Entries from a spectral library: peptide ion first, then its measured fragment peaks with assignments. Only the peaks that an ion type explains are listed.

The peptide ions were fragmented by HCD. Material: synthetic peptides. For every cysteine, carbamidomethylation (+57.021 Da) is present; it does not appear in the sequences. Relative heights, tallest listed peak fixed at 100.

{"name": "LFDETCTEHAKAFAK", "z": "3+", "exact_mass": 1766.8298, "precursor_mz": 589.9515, "m_z": [110.071, 120.081, 129.103, 130.087, 133.043, 147.113, 218.151, 233.165, 581.791, 632.311, 696.834, 754.338, 772.454, 827.881, 828.380], "RelativeIntensity": [15, 62, 100, 23, 9, 39, 11, 41, 9, 15, 10, 24, 9, 10, 12], "ion": ["imm. H", "imm. F", "y1-H2O", "y1-NH3", "imm. C(cam)", "y1", "y2", "a2", "y10 2+", "y11 2+", "y12 2+", "y13 2+", "y7", "y14 2+", "y14 2+ M+1"]}
Assignment confidence: confident